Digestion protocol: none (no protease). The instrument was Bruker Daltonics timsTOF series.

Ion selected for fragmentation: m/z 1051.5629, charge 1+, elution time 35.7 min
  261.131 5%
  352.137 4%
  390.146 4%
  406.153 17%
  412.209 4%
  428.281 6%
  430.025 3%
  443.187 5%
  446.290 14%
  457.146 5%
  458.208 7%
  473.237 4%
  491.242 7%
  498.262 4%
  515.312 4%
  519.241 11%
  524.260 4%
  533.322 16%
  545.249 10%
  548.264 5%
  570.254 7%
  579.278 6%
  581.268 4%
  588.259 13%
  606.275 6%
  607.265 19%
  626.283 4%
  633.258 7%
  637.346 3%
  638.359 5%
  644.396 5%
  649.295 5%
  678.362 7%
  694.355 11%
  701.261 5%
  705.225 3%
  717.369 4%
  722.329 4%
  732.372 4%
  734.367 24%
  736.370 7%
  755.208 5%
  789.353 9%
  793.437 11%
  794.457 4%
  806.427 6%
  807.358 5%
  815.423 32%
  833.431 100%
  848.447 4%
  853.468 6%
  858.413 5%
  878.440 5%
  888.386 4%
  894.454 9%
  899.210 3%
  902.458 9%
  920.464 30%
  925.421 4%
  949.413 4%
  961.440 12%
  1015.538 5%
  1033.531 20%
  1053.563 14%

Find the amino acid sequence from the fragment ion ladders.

Precursor m/z = 1051.5629, charge = 1+, neutral mass = 1050.556 Da.

b series, read from the N-terminus, beginning at a proton (1.007):
b? 406.153: +405.146 = residues not identified by this step
b? 519.241: +113.088 = L/I
b? 606.275: +87.034 = S
b? 734.367: +128.092 = K
b? 833.431: +99.064 = V
b? 920.464: +87.033 = S
Subtract the last b ion from the whole peptide (MH+, less water): 113.09 = L/I

From these steps alone: <gap 405.146>LSKVSL. Leu and Ile weigh the same, so both are written L.

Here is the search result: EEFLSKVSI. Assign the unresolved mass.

The gap of 405.146 is EEF, calculated 405.154.
The peptide's calculated mass is 1050.560 Da.

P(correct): 99%
What each peak is:
b3	406.153
y4-18	428.281
y4	446.290
a4	491.242
y5-18	515.312
b4	519.241
y5	533.322
b5-18	588.259
b5	606.275
b6	734.367
b7-18	815.423
b7	833.431
b8-18	902.458
b8	920.464
precursor-18	1033.531